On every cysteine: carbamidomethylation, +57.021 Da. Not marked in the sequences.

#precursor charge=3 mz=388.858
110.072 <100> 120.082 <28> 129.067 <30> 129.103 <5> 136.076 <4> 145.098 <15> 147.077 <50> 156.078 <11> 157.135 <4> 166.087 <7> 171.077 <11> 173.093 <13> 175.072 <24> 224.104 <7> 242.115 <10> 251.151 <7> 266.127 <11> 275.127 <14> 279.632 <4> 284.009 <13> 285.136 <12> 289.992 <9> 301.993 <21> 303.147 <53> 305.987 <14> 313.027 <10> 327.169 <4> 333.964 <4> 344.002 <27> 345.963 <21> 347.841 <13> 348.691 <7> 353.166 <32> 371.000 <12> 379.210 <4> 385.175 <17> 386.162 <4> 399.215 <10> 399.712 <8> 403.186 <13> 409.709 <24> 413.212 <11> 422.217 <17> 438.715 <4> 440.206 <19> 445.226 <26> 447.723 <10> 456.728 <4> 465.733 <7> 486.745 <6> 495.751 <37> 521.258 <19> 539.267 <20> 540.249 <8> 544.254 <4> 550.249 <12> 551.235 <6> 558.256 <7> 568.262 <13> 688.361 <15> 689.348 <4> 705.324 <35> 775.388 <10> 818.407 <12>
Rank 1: SSTALHQHHF - 99%
Share of listed intensity explained: 59%; From protein: LIM domain-containing protein 1 (LIMD1, Q9UGP4); Protein positions: 667-676; Species: Homo sapiens; Neutral mass: 1163.552 Da; Stretches of unproven order: none
Peaks accounted for: 166.087 is y1; 303.147 is y2; 440.206 is y3; 568.262 is y4; 705.324 is y5; 353.166 is y5(2+); 818.407 is y6; 409.709 is y6(2+); 445.226 is y7(2+); 495.751 is y8(2+); 539.267 is y9(2+); 175.072 is b2; 285.136 is y2-18; 551.235 is y4-17; 486.745 is y8-18(2+); 147.077 is a2; 145.098 is internal TA-28; 173.093 is internal TA; 251.151 is internal LH; 266.127 is internal HQ; 275.127 is internal HH; 379.210 is internal LHQ; 403.186 is internal HQH; 110.072 is imm. H; 120.082 is imm. F

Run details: The analysed material came from Homo sapiens. The experiment used HCD for fragmentation.